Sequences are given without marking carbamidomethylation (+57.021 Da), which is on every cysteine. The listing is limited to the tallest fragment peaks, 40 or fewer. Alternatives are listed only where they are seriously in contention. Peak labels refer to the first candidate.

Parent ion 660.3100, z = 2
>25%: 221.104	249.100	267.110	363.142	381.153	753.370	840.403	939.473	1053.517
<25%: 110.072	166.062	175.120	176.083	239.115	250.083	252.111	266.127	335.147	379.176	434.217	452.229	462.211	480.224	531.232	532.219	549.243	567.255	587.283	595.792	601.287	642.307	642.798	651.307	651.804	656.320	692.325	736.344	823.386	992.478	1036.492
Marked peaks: 175.12 (y1 +R), 656.32 (y5), 753.37 (y6 +P), 840.40 (y7 +S), 939.47 (y8 +V), 1053.52 (y9 +N), 595.79 (y10^2+ +H), 267.11 (b2 +EH), 381.15 (b3 +N), 480.22 (b4 +V), 567.26 (b5 +S), 736.34 (y6-17), 1036.49 (y9-17), 587.28 (y10-17^2+), 249.10 (b2-18), 363.14 (b3-18), 462.21 (b4-18), 549.24 (b5-18), 239.12 (a2), 452.23 (a4), 651.31 (precursor-18^2+), 651.80 (precursor-17^2+), 252.11 (internal-HN), 110.07 (imm(H))
Top candidate: EHNVSPGYNFR (0.99)
Calculated mass: 1318.6054 Da
Precursor mass error: -0.0 ppm
Explained intensity: 83%
Bond coverage: 7 of 10
Protein match: P2X purinoceptor 4 (P2RX4, Q99571)
Position in protein: 285-295
Measured neutral mass: 1318.605 Da

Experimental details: The sample comes from Homo sapiens. How were the ions fragmented? By HCD.